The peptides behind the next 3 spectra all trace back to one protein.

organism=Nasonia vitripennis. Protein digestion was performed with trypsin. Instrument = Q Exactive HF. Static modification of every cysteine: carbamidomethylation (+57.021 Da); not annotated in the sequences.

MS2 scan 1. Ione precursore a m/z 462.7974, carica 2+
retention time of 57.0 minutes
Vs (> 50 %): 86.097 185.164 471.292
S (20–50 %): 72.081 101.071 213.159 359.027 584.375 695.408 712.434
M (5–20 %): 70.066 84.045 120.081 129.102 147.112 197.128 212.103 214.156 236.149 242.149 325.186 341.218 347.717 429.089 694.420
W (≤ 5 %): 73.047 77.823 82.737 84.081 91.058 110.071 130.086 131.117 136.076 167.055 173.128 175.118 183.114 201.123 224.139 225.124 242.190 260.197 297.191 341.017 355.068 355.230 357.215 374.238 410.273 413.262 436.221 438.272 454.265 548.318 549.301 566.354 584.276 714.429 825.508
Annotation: 147.112 = y1 +K, 260.197 = y2 +I, 374.238 = y3 +N, 471.292 = y4 +P, 236.149 = y4 2+, 584.375 = y5 +L, 712.434 = y6 +Q, 413.262 = y7 2+ +L, 213.159 = b2 +VL, 341.218 = b3 +Q, 129.102 = y1-H2O, 130.086 = y1-NH3, 357.215 = y3-NH3, 454.265 = y4-NH3, 695.408 = y6-NH3, 185.164 = a2, 212.103 = int. PN, 214.156 = int. LQ-CO, 242.149 = int. LQ, 325.186 = int. LPN, 355.230 = int. LQL, 438.272 = int. LPNI, 70.066 = imm P, 72.081 = imm V, 84.045 = imm Q-NH3, 84.081 = imm K-NH3, 86.097 = imm L/I, 101.071 = imm Q
Assignment: VLQLPNIK
Confidence in the match: very strong, 99%

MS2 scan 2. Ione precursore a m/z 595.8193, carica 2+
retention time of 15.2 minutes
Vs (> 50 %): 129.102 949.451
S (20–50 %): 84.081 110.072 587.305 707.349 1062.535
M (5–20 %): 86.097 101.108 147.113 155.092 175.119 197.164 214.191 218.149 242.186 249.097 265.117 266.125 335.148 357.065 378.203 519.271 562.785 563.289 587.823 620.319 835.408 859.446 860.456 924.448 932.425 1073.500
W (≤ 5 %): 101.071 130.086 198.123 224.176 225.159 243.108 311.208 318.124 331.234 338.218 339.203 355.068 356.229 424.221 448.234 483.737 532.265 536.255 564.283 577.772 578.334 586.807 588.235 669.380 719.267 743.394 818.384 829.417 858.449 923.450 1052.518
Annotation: 175.119 = y1 +R, 335.148 = y2 +C, 448.234 = y3 +I, 519.271 = y4 +A, 620.319 = y5 +T, 707.349 = y6 +S, 835.408 = y7 +Q, 949.451 = y8 +N, 1062.535 = y9 +I, 242.186 = b2 +KI, 356.229 = b3 +N, 318.124 = y2-NH3, 818.384 = y7-NH3, 932.425 = y8-NH3, 224.176 = b2-H2O, 225.159 = b2-NH3, 338.218 = b3-H2O, 339.203 = b3-NH3, 101.108 = a1, 214.191 = a2, 586.807 = precursor-H2O 2+, 587.305 = precursor-NH3 2+, 243.108 = int. NQ, 84.081 = imm K-NH3, 86.097 = imm L/I, 101.071 = imm Q
Assignment: KINQSTAICR
Confidence in the match: very strong, 99%

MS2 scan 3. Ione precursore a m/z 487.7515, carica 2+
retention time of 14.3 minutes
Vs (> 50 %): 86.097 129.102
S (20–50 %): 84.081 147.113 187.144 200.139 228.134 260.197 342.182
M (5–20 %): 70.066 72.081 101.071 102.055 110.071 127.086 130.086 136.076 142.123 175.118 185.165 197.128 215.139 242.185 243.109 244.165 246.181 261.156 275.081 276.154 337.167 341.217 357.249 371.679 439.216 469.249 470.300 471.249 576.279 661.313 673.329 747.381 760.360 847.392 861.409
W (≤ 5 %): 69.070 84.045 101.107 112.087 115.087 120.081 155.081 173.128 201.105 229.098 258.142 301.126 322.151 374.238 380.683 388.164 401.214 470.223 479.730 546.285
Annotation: 147.113 = y1 +K, 276.154 = y2 +E, 439.216 = y3 +Y, 576.279 = y4 +H, 673.329 = y5 +P, 337.167 = y5 2+, 760.360 = y6 +S, 380.683 = y6 2+, 861.409 = y7 +T, 215.139 = b2 +IT, 129.102 = y1-H2O, 130.086 = y1-NH3, 258.142 = y2-H2O, 371.679 = y6-H2O 2+, 197.128 = b2-H2O, 187.144 = a2, 322.151 = int. SPH, 70.066 = imm P, 84.045 = imm E-H2O, 84.081 = imm K-NH3, 86.097 = imm L/I, 101.107 = imm K, 102.055 = imm E, 110.071 = imm H, 136.076 = imm Y
Assignment: ITSPHYEK
Confidence in the match: very strong, 99%

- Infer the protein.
  glutathione transferase (A0A7M6UDH8).

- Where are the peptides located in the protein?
  KINQSTAICR (60-69), ITSPHYEK (102-109), VLQLPNIK (185-192).

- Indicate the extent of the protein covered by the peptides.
  In residues: 26 of 203, or 13%.